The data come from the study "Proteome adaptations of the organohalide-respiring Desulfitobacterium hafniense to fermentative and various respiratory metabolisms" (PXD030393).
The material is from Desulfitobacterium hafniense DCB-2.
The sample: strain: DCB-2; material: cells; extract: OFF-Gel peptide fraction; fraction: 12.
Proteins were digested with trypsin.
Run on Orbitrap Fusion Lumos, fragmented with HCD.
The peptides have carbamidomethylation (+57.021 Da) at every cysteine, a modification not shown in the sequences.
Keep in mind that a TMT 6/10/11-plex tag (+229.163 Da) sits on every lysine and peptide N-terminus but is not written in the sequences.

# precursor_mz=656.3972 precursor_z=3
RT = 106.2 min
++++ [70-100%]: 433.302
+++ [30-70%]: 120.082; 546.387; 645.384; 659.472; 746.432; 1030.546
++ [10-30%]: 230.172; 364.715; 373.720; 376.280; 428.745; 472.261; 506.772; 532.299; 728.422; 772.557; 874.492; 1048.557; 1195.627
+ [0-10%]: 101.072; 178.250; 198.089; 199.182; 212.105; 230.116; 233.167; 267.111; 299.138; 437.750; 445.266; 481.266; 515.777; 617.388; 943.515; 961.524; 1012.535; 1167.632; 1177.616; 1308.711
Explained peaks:
376.280  y1
433.302  y2
546.387  y3
659.472  y4
772.557  y5
445.266  b3
532.299  b4
645.384  b5
746.432  b6
874.492  b7
961.524  b8
1048.557  b9
1195.627  b10
1308.711  b11
728.422  b6-H2O
943.515  b8-H2O
1030.546  b9-H2O
1177.616  b10-H2O
617.388  a5
1167.632  a10
212.105  int TQ-H2O
230.116  int TQ
101.072  Imm-Q
120.082  Imm-F
230.172  intact tag
ID: TGGSLTQSSFLLIGK (0.99)
PTMs: only the fixed ones; Formula: C83[13C]8H153N19[15N]2O26; Intensity explained: 80%; Backbone bonds with an ion: 12 of 14; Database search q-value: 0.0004; Protein match: Orn/Lys/Arg decarboxylase major region (Dhaf_0181, B8FZG6); Protein positions: 229-243; Neutral mass: 1966.170 Da; Order not fixed by the main ion series: T1-G3